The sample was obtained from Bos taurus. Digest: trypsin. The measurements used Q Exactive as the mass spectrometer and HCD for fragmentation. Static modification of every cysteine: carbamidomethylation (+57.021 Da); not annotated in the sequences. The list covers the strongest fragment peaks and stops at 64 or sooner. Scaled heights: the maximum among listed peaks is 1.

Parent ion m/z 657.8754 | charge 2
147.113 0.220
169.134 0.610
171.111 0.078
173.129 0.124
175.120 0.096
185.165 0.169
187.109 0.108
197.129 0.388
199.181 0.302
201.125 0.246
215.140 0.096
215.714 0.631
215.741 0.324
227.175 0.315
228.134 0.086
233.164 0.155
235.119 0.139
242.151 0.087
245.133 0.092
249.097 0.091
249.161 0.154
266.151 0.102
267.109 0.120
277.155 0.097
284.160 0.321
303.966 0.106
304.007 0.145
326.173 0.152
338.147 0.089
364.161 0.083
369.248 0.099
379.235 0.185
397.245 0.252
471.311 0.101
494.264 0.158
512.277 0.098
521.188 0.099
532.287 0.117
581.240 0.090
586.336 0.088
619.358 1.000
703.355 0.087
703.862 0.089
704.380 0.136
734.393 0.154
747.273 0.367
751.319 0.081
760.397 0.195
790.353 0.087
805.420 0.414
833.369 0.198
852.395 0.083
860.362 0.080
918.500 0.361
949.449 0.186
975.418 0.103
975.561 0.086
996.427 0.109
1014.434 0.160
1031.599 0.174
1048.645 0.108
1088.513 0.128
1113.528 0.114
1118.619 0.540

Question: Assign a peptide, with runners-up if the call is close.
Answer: PVSLLADPSFIR 0.99

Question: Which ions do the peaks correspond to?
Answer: y1 175.120 | y5 619.358 | y6 734.393 | y7 805.420 | y8 918.500 | y9 1031.599 | y10 1118.619 | b2 197.129 | b3 284.160 | b4 397.245 | b3-H2O 266.151 | b4-H2O 379.235 | a2 169.134 | a4 369.248

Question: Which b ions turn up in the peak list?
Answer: b2, b3 and b4.

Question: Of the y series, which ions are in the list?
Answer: y1, y5, y6, y7, y8, y9 and y10.

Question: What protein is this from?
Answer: Branched-chain-amino-acid aminotransferase, mitochondrial (BCAT2, Q5EA40), residues 209 to 220.